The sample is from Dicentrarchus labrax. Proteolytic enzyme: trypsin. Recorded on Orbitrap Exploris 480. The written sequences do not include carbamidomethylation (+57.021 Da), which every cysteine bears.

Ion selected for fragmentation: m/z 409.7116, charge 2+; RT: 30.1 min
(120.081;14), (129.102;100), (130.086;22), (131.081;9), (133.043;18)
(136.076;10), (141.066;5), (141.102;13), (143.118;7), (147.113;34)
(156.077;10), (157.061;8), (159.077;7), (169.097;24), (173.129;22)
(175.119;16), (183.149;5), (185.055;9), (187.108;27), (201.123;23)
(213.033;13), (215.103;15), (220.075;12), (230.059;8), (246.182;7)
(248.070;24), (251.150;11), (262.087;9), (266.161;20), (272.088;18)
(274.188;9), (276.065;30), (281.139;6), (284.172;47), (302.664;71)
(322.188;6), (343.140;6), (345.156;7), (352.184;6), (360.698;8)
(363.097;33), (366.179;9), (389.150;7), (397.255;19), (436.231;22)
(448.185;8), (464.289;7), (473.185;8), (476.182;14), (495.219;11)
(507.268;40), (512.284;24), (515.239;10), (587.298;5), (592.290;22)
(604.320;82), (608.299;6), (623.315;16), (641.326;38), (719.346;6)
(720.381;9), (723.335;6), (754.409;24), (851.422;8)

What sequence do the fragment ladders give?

From precursor m/z 409.7116 and charge 2+, the neutral mass comes to 817.409 Da.

y ladder, read from the C-terminal end, beginning with water plus a proton (19.018):
y1 175.119: +156.101 = R
y2 322.188: +147.069 = F
y3 436.231: +114.043 = N
y4 507.268: +71.037 = A
y5 604.320: +97.052 = P
y6 719.346: +115.026 = D
Subtract the last y ion from the whole peptide (MH+): 99.07 = V

The peptide matched here is VDPANFR; its mass is calculated as 817.408 Da.

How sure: high
What each peak is: imm. F (120.081); y1 (175.119); a2 (187.108); b2 (215.103); y5 2+ (302.664); y2 (322.188); y3 (436.231); y4 (507.268); y5-NH3 (587.298); y5 (604.320); y6 (719.346)
Further peaks fit a co-eluting peptide: LSCDIEDIHK/3 at m/z 410.53, with y1 (147.113); b2 (201.123); y2 (284.172); y3 (397.255); b4 (476.182); y4 (512.284); y5 (641.326); y6 (754.409)